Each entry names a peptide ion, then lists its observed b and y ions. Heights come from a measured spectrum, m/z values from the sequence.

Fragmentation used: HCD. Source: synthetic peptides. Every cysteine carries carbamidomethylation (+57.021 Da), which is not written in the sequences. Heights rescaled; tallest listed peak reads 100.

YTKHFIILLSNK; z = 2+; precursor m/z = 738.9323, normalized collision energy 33
147.113;44 y1
261.156;68 y2
265.118;17 b2
348.188;100 y3
393.213;9 b3
395.716;3 b6^2
452.258;14 b7^2
461.272;50 y4
508.800;13 b8^2
530.272;13 b4
542.829;68 y9^2
574.356;55 y5
606.877;36 y10^2
657.401;20 y11^2
677.341;33 b5
687.440;42 y6
790.425;41 b6
800.524;60 y7
903.509;44 b7
947.592;97 y8
1016.593;42 b8
1084.651;86 y9
1129.677;24 b9
1212.746;10 y10
1216.709;10 b10

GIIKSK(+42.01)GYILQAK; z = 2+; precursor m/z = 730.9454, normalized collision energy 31
147.113;20 y1
171.113;20 b2
218.150;32 y2
284.197;16 b3
346.208;14 y3
412.292;3 b4
445.261;5 b8^2
459.293;30 y4
499.324;10 b5
501.803;10 b9^2
572.377;9 y5
589.351;68 y10^2
645.893;42 y11^2
669.429;13 b6
726.451;3 b7
735.440;3 y6
792.461;43 y7
889.514;22 b8
962.567;27 y8
1002.598;35 b9
1049.599;100 y9
1115.682;17 b10
1177.694;44 y10
1243.741;9 b11
1290.778;10 y11
1314.778;4 b12

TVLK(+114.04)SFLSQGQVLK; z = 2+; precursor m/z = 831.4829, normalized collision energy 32
147.113;9 y1
201.123;38 b2
260.197;13 y2
314.207;6 b3
359.265;8 y3
487.324;2 y4
544.345;18 y5
556.345;7 b4
643.377;3 b5
672.404;10 y6
674.883;16 y11^2
731.425;18 y12^2
759.436;41 y7
790.446;4 b6
872.520;26 y8
903.530;3 b7
1019.588;36 y9
1106.620;100 y10
1348.758;21 y11
1461.842;9 y12

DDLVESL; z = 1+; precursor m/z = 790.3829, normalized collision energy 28
132.102;4 y1
219.134;4 y2
231.061;3 b2
344.145;100 b3
348.177;10 y3
443.214;52 b4
447.245;8 y4
560.329;2 y5
572.256;27 b5
659.288;10 b6

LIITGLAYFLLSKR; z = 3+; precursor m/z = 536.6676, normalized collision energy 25
175.119;1 y1
227.175;23 b2
340.259;2 b3
390.246;1 y3
503.330;1 y4
555.837;1 y9^2
584.348;14 y10^2
616.414;2 y5
634.872;31 y11^2
691.414;100 y12^2
747.956;7 y13^2
763.482;3 y6
926.546;4 y7
997.583;3 y8
1167.688;2 y10

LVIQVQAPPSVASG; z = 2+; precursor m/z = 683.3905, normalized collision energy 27
163.071;41 y2
213.160;22 b2
234.108;17 y3
326.244;8 b3
333.177;3 y4
454.302;17 b4
553.371;31 b5
614.314;100 y7
681.429;16 b6
685.352;14 y8
752.466;78 b7
813.410;3 y9
849.519;7 b8
1033.604;17 b10
1132.672;13 b11
1203.710;7 b12

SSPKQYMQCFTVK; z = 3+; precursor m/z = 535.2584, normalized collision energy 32
147.113;51 y1
175.071;65 b2
246.181;19 y2
327.668;4 y5^2
347.229;27 y3
400.219;12 b4
494.297;26 y4
528.278;20 b5
654.328;74 y5
666.826;32 y10^2
691.341;43 b6
715.352;100 y11^2
782.387;83 y6
822.381;4 b7
913.427;26 y7
1076.490;30 y8
1204.549;26 y9

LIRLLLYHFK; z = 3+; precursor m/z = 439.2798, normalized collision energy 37
147.113;67 y1
192.142;12 b3^2
216.124;7 y3^2
227.175;12 b2
248.684;4 b4^2
294.181;94 y2
297.655;7 y4^2
305.226;2 b5^2
354.197;2 y5^2
383.277;100 b3
431.240;58 y3
496.361;82 b4
545.332;8 y8^2
585.363;6 b9^2
594.303;32 y4
601.874;16 y9^2
609.445;98 b5
707.388;14 y5
722.529;27 b6
820.472;2 y6
885.592;17 b7

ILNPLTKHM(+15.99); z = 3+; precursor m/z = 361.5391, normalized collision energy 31
166.053;17 y1
227.175;11 b2
303.112;52 y2
323.173;3 y5^2
341.218;13 b3
371.699;100 y6^2
428.721;7 y7^2
431.207;14 y3
438.271;3 b4
532.255;58 y4
645.339;25 y5
742.392;46 y6

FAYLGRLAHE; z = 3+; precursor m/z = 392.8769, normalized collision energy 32
148.060;13 y1
219.113;16 b2
285.119;44 y2
341.685;10 y6^2
356.156;7 y3
398.227;26 y7^2
469.241;5 y4
479.759;42 y8^2
515.285;16 b9^2
682.363;99 y6
795.447;100 y7
958.510;12 y8

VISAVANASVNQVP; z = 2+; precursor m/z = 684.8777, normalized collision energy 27
116.071;100 y1
213.160;51 b2
215.139;19 y2
300.192;10 b3
371.229;21 b4
470.297;33 b5
541.334;18 b6
655.377;8 b7
726.414;26 b8
813.446;14 b9
912.515;12 b10
1026.558;10 b11
1154.616;42 b12
1253.685;13 b13